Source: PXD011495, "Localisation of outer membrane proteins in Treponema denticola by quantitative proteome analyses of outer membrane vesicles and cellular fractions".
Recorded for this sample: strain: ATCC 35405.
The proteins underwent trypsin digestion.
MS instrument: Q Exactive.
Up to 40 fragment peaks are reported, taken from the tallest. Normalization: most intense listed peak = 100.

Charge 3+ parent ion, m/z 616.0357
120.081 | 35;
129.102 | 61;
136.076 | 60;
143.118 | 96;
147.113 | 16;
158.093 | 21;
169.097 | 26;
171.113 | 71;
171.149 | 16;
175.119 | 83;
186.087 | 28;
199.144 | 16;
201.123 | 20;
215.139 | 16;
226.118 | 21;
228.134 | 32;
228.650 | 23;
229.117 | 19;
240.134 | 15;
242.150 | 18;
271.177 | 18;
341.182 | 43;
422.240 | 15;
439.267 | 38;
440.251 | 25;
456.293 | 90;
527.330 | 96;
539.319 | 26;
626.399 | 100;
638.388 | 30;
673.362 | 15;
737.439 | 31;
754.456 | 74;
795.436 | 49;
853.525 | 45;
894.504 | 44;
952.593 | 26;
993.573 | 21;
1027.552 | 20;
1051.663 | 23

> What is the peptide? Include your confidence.
AVANPDKVVVVQVAPAIR
Confidence in the match: very strong, 99%

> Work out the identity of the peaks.
ion	m/z
a2	143.118
y1-NH3	158.093
internal AP	169.097
b2	171.113
internal VV-CO	171.149
y1	175.119
internal AN	186.087
internal VV	199.144
internal VQ	228.134
y4^2	228.650
internal APA	240.134
b3	242.150
y2-NH3	271.177
internal PDK	341.182
y4-NH3	439.267
internal PDKV	440.251
y4	456.293
y5	527.330
internal PDKVV	539.319
y6	626.399
internal PDKVVV	638.388
y7	754.456
b8	795.436
y8	853.525
b9	894.504
y9	952.593
b10	993.573
y10	1051.663

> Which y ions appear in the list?
y1, y4, y5, y6, y7, y8, y9 and y10.

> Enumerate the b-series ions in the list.
b2, b3, b8, b9 and b10.

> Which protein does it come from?
Fe-hydrogenase (TDE_1593, Q73MB6), residues 215 to 232.

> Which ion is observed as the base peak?
The peak at m/z 626.399 is y6: the last 6 residues (VAPAIR), charge 1+.